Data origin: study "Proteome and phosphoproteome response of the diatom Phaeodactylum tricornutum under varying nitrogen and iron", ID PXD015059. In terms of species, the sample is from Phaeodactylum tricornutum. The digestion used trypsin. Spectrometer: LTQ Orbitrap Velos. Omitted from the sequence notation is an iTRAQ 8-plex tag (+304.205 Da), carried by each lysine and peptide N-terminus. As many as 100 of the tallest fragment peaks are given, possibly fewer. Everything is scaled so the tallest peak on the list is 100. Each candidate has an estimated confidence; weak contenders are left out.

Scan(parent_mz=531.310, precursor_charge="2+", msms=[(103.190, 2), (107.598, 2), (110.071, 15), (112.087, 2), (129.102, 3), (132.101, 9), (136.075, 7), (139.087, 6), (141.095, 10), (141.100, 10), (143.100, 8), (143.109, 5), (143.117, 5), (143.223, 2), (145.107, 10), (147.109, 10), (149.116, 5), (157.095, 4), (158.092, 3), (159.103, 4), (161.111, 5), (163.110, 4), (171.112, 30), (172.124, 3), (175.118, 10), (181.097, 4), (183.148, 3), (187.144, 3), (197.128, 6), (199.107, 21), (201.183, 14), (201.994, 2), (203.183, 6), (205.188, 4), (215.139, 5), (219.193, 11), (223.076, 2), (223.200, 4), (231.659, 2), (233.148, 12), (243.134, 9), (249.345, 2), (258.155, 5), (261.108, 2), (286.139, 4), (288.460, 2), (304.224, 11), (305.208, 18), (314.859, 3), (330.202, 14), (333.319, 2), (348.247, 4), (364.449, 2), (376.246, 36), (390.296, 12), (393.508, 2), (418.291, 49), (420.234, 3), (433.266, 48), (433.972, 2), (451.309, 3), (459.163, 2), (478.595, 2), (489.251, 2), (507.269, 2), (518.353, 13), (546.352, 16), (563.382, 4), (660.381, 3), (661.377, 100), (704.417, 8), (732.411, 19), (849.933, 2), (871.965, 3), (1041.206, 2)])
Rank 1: AGIDAPTL
ID confidence: very strong
Chemical formula: C40[13C]7H80N11[15N]O15
Calculated monoisotopic mass: 1060.6071 Da
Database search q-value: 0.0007
From protein: Fructose-1,6-bisphosphatase, cytosolic (PTTT1_LOCUS35815, A0A8J9SRN0)
Residues: 87-94
Protein's organism: Phaeodactylum tricornutum
Measured neutral mass: 1060.605 Da
Order not fixed by the main ion series: none
Annotated peaks:
* 132.101 = y1
* 215.139 = y2-H2O
* 233.148 = y2
* 286.139 = int. GID
* 305.208 = whole tag
* 330.202 = y3
* 348.247 = a1
* 376.246 = b1
* 433.266 = b2
* 518.353 = a3
* 546.352 = b3
* 661.377 = b4
* 704.417 = a5
* 732.411 = b5